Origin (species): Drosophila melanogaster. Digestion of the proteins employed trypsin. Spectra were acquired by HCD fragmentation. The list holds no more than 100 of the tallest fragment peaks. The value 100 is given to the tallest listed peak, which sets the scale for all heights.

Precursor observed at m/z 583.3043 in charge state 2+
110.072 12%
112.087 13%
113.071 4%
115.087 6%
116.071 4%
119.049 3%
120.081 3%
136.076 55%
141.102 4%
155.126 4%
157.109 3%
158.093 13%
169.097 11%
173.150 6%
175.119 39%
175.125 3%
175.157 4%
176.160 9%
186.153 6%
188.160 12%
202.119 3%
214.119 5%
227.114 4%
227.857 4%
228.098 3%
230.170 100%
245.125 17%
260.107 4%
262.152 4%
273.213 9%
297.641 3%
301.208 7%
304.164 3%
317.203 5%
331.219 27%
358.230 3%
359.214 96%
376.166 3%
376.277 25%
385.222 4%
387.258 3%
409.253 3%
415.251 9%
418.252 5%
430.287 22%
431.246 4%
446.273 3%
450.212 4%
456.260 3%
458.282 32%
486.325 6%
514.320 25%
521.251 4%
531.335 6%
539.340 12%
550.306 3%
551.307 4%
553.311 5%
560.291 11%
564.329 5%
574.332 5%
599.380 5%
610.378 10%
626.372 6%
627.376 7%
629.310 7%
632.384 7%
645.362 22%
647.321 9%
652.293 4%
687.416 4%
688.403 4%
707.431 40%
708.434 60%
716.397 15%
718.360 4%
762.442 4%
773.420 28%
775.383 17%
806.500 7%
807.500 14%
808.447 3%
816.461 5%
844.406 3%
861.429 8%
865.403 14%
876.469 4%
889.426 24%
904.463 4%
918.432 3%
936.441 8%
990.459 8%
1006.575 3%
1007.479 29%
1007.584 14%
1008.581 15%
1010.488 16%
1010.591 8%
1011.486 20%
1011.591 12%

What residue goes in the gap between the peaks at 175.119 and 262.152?
The distance between the peaks is 87.033, which fits the residue mass of serine (S), 87.032.

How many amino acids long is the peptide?
10 residues.

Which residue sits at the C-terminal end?
The residue is arginine (R).

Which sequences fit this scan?
[TMT6plex]-AGGVMAGMSR (firm, 99%)

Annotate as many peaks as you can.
[(175.12, "y1"), (262.15, "y2"), (450.21, "y4"), (521.25, "y5"), (652.29, "y6"), (865.40, "y9"), (301.21, "b1"), (358.23, "b2"), (415.25, "b3"), (514.32, "b4"), (645.36, "b5"), (716.40, "b6"), (773.42, "b7"), (904.46, "b8"), (157.11, "y1-H2O"), (158.09, "y1-NH3"), (245.13, "y2-NH3"), (376.17, "y3-NH3"), (273.21, "a1"), (387.26, "a3"), (486.33, "a4"), (688.40, "a6"), (876.47, "a8"), (112.09, "R-NH3 immonium"), (230.17, "tag ion")]

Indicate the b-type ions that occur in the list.
b1, b2, b3, b4, b5, b6, b7 and b8.

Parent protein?
Dipeptidase B, isoform A (Dip-B, Q9VFQ9), residues 269 to 278.